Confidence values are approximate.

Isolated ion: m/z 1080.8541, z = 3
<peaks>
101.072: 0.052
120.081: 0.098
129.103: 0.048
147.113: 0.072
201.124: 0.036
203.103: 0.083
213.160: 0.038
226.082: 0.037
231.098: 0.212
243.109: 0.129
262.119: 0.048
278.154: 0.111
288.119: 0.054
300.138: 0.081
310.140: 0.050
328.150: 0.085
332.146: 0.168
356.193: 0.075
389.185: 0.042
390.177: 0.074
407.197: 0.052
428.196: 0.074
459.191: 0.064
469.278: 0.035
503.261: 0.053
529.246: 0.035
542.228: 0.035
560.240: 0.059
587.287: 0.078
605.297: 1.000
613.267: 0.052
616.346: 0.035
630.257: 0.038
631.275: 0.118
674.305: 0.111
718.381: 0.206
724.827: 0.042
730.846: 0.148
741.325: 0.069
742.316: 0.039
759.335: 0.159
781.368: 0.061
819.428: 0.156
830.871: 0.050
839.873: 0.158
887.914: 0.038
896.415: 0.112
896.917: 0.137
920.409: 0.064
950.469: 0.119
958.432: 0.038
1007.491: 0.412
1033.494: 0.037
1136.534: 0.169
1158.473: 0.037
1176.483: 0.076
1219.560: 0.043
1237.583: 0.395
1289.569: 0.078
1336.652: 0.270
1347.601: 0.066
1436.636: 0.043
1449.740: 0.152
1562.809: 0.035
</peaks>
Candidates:
  TETPMAQSDSQLFNQLLVTEGMTLPTEMK (99%)
PTMs: none; Precursor error: +0.1 ppm; Residues the ladder does not order: T1-E2, P4-M5, S8-Q11, N14-Q15, P25-T26
Fragment matches: 147.11 is y(1) +K, 278.15 is y(2) +M, 407.20 is y(3) +E, 605.30 is y(5) +PT, 718.38 is y(6) +L, 819.43 is y(7) +T, 950.47 is y(8) +M, 1007.49 is y(9) +G, 1136.53 is y(10) +E, 1237.58 is y(11) +T, 1336.65 is y(12) +V, 1449.74 is y(13) +L, 1562.81 is y(14) +L, 231.10 is b(2) +TE, 332.15 is b(3) +T, 560.24 is b(5) +PM, 631.28 is b(6) +A, 759.34 is b(7) +Q, 1176.48 is b(11), 1289.57 is b(12) +L, 1436.64 is b(13) +F, 129.10 is y(1)-18, 389.19 is y(3)-18, 587.29 is y(5)-18, 1219.56 is y(11)-18, 542.23 is b(5)-18, 613.27 is b(6)-18, 741.33 is b(7)-18, 742.32 is b(7)-17, 1158.47 is b(11)-18, 203.10 is a(2), 201.12 is internal VT, 213.16 is internal LV, 243.11 is internal NQ, 262.12 is internal FN, 288.12 is internal TEG, 300.14 is internal PMA, 310.14 is internal ETP-18, 328.15 is internal ETP, 356.19 is internal NQL, 390.18 is internal FNQ, 428.20 is internal PMAQ, 459.19 is internal ETPM, 469.28 is internal NQLL, 503.26 is internal QLFN, 630.26 is internal PMAQSD, 101.07 is Q immonium, 120.08 is F immonium

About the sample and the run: The biological source of the sample is Homo sapiens. Sample conditions: material: kidney tissue; method: LC-MS/MS, Q Exactive HF. The peptides come from proteins digested with trypsin. Fragmentation was done with HCD.